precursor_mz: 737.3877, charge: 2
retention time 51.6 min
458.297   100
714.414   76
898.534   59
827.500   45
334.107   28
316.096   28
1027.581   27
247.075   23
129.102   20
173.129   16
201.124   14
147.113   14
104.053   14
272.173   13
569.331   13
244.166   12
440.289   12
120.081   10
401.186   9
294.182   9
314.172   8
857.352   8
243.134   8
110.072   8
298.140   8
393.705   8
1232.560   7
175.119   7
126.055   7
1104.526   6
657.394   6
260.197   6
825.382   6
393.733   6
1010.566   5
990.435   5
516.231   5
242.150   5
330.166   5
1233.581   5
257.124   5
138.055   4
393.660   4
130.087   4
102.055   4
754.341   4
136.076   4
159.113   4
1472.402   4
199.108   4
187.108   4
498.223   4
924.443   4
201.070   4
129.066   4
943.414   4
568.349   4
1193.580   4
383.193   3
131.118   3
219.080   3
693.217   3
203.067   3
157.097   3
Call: MDSLEALGAQPTLK [confident]
Modified residues: none | Monoisotopic mass: 1472.7545 Da | Error: +4.3 ppm | Cleavages seen: 10 of 13 | Precursor neutral mass: 1472.761 Da | Residues the ladder does not order: M1-D2, A9-Q10, P11-T12
Labelled peaks:
m/z 102.055: E immonium
m/z 104.053: M immonium
m/z 129.066: int. GA
m/z 129.102: y1-H2O
m/z 130.087: y1-NH3
m/z 147.113: y1
m/z 173.129: int. SL-CO
m/z 199.108: int. PT
m/z 201.124: int. SL
m/z 203.067: int. DS
m/z 219.080: a2
m/z 242.150: int. ALG
m/z 243.134: int. LE
m/z 247.075: b2
m/z 257.124: int. GAQ
m/z 260.197: y2
m/z 314.172: int. LEA
m/z 316.096: b3-H2O
m/z 330.166: int. SLE
m/z 334.107: b3
m/z 440.289: y4-H2O
m/z 458.297: y4
m/z 568.349: y5-H2O
m/z 569.331: y5-NH3
m/z 657.394: y6
m/z 714.414: y7
m/z 827.500: y8
m/z 898.534: y9
m/z 1027.581: y10

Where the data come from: The sample analysed here came from Schistosoma mansoni. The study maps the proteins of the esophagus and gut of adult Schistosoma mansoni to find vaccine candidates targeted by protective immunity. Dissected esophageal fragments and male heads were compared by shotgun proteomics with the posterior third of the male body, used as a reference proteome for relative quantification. Experimental condition: material: esophageal fragment; time: adult, 45 days after mouse infection. Digested with trypsin.